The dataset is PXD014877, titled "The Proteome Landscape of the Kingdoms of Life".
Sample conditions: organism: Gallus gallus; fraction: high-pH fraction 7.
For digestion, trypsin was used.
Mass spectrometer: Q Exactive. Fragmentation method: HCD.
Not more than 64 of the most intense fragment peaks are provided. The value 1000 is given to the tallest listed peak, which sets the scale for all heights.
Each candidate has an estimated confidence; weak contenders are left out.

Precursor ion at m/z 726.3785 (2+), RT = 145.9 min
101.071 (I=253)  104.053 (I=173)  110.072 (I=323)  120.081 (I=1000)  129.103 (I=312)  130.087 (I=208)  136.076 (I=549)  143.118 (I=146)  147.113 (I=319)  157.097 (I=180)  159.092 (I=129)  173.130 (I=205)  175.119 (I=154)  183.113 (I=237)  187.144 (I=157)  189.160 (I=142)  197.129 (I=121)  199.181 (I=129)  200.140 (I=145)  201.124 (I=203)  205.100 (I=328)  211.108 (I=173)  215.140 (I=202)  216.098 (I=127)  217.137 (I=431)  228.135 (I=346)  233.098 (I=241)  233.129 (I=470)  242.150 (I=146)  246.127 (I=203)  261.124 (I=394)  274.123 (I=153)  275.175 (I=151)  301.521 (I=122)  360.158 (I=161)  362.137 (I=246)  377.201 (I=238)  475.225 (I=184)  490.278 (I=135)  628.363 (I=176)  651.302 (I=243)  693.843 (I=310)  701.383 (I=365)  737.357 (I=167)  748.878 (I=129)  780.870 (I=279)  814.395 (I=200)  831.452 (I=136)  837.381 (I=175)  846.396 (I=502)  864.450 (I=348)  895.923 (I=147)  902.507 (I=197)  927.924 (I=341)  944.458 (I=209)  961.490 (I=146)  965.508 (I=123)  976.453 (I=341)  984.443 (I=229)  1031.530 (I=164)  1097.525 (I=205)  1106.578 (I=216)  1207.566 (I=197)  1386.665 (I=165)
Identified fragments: 147.113 is y1, 701.383 is y7, 864.450 is y8, 233.098 is b2, 362.137 is b3, 475.225 is b4, 961.490 is b8, 129.103 is y1-H2O, 130.087 is y1-NH3, 205.100 is a2, 104.053 is imm. M, 136.076 is imm. Y
Suggested sequence: TMELIYPLATN[+0.9840]GK
Chance of being right: 80%
Also possible: nothing close
Observed mass: 1450.742 Da